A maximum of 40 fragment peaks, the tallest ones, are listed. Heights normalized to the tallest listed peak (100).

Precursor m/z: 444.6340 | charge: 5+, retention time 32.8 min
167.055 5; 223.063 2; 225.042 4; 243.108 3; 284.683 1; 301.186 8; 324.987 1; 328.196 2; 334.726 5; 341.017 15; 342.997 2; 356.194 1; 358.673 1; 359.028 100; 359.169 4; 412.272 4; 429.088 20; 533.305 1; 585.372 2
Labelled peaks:
ion	m/z
y4	533.305
Rank 1: QDGPLPKPHSVSLNDTETRK (low, 60%)
Neutral mass: 2218.134 Da

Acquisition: Organism(s): Mus musculus. Recorded for this sample: strain: NRAS-mutated mouse melanoma cells; material: cultured melanoma cells; medium: HAM F-12 with 10% fetal bovine serum; extract: anti-ARAF immunoprecipitation, on-bead tryptic digest. Protease: trypsin. Fragmentation by HCD; spectra measured on Q Exactive HF-X.